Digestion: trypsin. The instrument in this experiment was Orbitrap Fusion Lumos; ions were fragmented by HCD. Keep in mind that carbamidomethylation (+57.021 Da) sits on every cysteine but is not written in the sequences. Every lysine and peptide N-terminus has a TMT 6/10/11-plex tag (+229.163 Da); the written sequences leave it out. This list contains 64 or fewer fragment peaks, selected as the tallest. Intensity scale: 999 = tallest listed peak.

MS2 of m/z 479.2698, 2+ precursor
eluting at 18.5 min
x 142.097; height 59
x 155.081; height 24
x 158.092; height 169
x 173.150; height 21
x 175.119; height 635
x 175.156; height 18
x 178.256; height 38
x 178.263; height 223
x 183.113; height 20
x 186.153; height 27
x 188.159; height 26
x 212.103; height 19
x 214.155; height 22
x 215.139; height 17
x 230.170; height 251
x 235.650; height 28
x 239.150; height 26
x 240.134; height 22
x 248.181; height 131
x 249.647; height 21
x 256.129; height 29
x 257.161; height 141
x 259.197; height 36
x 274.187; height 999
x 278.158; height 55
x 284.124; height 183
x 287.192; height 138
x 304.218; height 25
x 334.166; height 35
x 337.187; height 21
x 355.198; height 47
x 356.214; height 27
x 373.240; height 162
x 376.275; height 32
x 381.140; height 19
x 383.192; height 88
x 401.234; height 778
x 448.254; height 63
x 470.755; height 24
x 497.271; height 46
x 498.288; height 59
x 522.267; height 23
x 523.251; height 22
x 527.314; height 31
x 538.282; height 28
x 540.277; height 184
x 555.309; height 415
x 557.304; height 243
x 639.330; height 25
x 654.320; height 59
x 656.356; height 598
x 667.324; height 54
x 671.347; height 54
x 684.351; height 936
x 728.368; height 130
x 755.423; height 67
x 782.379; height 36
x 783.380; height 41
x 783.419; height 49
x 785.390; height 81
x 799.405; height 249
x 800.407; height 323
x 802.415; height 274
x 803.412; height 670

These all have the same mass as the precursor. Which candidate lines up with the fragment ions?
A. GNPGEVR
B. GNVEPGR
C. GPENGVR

The answer is A. Counting the matched b and y ions gives 10 for A, 6 for B and 6 for C.

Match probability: 99%
Annotated peaks: {"y2+": 274.187, "b5+": 684.351, "b2+": 401.234, "y1+": 175.119, "a5+": 656.356, "b4+": 555.309, "tag ion": 230.170, "y5+": 557.304, "y5-NH3+": 540.277, "int. PGE": 284.124, "y1-NH3+": 158.092, "a2+": 373.240, "y2-NH3+": 257.161, "b1+": 287.192, "int. PGEV": 383.192, "a6+": 755.423, "y6-NH3+": 654.320, "b3+": 498.288, "b5-NH3+": 667.324, "y6+": 671.347, "b6+": 783.419, "a1+": 259.197, "a4+": 527.314, "b4-NH3+": 538.282, "int. PG": 155.081, "precursor-NH3++": 470.755, "int. NP": 212.103}